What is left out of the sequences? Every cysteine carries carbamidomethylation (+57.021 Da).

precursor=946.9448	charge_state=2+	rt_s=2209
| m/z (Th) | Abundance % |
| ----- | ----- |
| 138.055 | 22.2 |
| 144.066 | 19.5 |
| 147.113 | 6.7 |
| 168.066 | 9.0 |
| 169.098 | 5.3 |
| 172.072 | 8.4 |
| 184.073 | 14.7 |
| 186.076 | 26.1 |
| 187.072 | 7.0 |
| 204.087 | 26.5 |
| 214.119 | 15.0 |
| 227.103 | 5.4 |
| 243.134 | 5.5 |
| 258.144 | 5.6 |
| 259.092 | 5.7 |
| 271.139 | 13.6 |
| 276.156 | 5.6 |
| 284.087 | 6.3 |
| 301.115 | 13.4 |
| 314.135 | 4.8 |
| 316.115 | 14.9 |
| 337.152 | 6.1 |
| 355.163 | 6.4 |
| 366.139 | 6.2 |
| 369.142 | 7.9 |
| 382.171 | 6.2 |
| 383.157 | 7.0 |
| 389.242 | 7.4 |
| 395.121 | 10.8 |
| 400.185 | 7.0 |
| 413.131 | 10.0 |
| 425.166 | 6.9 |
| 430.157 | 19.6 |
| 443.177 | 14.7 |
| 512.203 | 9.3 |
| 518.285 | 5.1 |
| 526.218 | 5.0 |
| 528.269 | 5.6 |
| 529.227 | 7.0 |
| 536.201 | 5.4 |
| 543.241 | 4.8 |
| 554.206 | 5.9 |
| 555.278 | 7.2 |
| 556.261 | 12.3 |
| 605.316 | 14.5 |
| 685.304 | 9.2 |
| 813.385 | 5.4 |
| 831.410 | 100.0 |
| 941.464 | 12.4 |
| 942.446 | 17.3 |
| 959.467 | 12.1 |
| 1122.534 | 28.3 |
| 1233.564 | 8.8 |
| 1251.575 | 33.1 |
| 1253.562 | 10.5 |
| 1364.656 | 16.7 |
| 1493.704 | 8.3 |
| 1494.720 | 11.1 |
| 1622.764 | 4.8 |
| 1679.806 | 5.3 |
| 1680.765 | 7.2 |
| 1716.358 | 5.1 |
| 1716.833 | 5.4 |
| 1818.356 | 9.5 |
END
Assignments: 147.113 is y1+, 276.156 is y2+, 389.242 is y3+, 518.285 is y4+, 605.316 is y5+, 831.410 is y7+, 959.467 is y8+, 1122.534 is y9+, 1251.575 is y10+, 1364.656 is y11+, 1493.704 is y12+, 1622.764 is y13+, 214.119 is b2+, 271.139 is b3+, 400.185 is b4+, 529.227 is b5+, 258.144 is y2-H2O+, 941.464 is y8-H2O+, 942.446 is y8-NH3+, 1233.564 is y10-H2O+, 382.171 is b4-H2O+, 383.157 is b4-NH3+, 512.203 is b5-NH3+, 172.072 is internal-NG, 187.072 is internal-GE, 227.103 is internal-PE, 243.134 is internal-EI, 259.092 is internal-EE, 301.115 is internal-NGE, 314.135 is internal-PES, 316.115 is internal-GEE, 337.152 is internal-QPE-H2O, 355.163 is internal-QPE, 430.157 is internal-NGEE, 443.177 is internal-PESE, 556.261 is internal-PESEI, 685.304 is internal-PESEIE, 1494.720 is y12+ iso1
Peptide call: VNGEEIEYQPESEIEK (almost certain)
Modified residues: none; Elemental formula: C81H125N19O33; Calculated monoisotopic mass: 1891.8687 Da; Error: +3.3 ppm; Explained intensity: 66%; Cleavages seen: 13 of 15; Precursor neutral mass: 1891.875 Da; Order not shown by the fragments: V1-N2, P10-E11

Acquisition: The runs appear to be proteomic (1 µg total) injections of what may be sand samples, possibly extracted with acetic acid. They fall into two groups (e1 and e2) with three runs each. Proteins were cut into peptides with trypsin. Fragmentation | HCD.